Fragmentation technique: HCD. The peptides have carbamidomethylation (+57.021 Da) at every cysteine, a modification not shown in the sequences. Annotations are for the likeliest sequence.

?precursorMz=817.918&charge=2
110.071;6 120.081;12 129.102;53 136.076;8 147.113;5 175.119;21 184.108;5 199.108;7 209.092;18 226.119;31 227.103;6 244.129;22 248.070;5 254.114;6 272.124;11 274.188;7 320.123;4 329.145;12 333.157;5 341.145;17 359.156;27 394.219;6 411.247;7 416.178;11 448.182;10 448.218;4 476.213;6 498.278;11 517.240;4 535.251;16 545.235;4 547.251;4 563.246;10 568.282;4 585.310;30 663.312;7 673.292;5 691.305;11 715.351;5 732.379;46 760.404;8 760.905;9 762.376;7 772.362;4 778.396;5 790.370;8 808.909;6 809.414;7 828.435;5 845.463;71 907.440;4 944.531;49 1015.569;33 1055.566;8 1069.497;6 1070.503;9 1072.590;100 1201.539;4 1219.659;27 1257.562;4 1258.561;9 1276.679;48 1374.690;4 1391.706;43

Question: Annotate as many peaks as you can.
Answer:
  110.071 H immonium
  120.081 F immonium
  175.119 y1
  226.119 b2-H2O
  227.103 b2-NH3
  244.129 b2
  274.188 y2
  320.123 internal DGF
  333.157 internal GFGA
  341.145 b3-H2O
  359.156 b3
  394.219 y3-NH3
  411.247 y3
  416.178 b4
  448.218 internal KDGF
  498.278 y4
  535.251 a5
  545.235 b5-H2O
  563.246 b5
  568.282 y5-NH3
  585.310 y5
  663.312 a7
  673.292 b7-H2O
  691.305 b7
  715.351 y6-NH3
  732.379 y6
  760.404 y14 2+
  760.905 y14 2+ M+1
  762.376 a8
  772.362 b8-H2O
  790.370 b8
  808.909 prec-H2O 2+
  809.414 prec-H2O 2+ M+1
  828.435 y7-NH3
  845.463 y7
  944.531 y8
  1015.569 y9
  1055.566 y10-NH3
  1072.590 y10
  1219.659 y11
  1276.679 y12
  1374.690 y13-NH3
  1391.706 y13

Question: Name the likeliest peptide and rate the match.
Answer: DKDGFGAVLFSSHVR - 0.99